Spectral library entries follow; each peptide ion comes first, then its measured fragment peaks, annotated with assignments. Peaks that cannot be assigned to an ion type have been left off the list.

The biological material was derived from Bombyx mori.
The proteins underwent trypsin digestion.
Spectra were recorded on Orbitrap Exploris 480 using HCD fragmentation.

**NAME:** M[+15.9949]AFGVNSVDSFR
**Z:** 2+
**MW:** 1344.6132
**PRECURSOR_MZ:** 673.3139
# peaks
155.082 14.99 [b2-CH4SO]
175.119 44.12 [y1]
191.085 70.29 [a2]
219.080 50.03 [b2]
271.141 8.78 [int(GVN)]
302.151 19.05 [b3-CH4SO]
359.172 10.25 [b4-CH4SO]
366.148 33.09 [b3]
409.221 32.27 [y3]
524.249 16.09 [y4]
623.321 10.06 [y5]
710.349 24.68 [y6]
824.393 70.77 [y7]
923.460 23.81 [y8]
963.458 7.10 [y9-NH3]
980.482 100.00 [y9]
1110.518 7.16 [y10-NH3]
1127.549 63.91 [y10]
1198.588 16.11 [y11]
Certainty: confident